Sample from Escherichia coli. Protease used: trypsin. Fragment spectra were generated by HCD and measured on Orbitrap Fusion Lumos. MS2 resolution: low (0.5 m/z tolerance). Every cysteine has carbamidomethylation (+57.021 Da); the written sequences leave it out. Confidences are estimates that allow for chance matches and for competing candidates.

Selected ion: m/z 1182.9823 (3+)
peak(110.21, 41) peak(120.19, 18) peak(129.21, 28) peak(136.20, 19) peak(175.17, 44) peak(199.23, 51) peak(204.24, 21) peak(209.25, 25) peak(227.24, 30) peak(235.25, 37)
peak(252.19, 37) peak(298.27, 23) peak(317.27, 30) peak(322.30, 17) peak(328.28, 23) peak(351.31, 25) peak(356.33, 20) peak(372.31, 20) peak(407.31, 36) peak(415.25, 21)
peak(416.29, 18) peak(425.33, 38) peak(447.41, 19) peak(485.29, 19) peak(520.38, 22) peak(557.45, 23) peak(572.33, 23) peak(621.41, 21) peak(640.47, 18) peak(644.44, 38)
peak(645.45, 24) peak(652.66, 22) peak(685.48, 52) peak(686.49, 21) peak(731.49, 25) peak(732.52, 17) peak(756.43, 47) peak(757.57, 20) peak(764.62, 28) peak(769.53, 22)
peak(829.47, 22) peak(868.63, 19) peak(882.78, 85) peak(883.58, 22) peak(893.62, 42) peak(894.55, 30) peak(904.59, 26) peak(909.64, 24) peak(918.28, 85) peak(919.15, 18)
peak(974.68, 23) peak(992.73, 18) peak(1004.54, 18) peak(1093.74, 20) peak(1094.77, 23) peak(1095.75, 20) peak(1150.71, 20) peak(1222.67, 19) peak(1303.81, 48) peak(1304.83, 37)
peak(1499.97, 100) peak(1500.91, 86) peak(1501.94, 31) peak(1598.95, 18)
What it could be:
- LIEEEALKENTQEVHAIVPVPIASYLLNEKR with an M+1 precursor: 0.85
- something unlisted: 0.15
Protein's organism: Escherichia coli; Observed mass: 3545.925 Da (M+1 peak); Residues the ladder does not order: E5-A6, L7-E13, V14-H15, P19-V20, P21-I22, A23-K30
Peaks accounted for: 110.21: Imm-H; 136.20: Imm-Y; 175.17: y1; 199.23: a2; 209.25: b2-H2O; 227.24: b2; 328.28: a3; 356.33: b3; 415.25: y3-NH3; 485.29: b4; 652.66: y11²⁺; 685.48: b6; 686.49: b6 iso1; 764.62: b13²⁺; 882.78: b15²⁺; 918.28: b16²⁺; 974.68: b17²⁺; 1004.54: y8-H2O; 1093.74: y9; 1303.81: y11; 1304.83: y11 iso1; 1499.97: y13; 1598.95: y14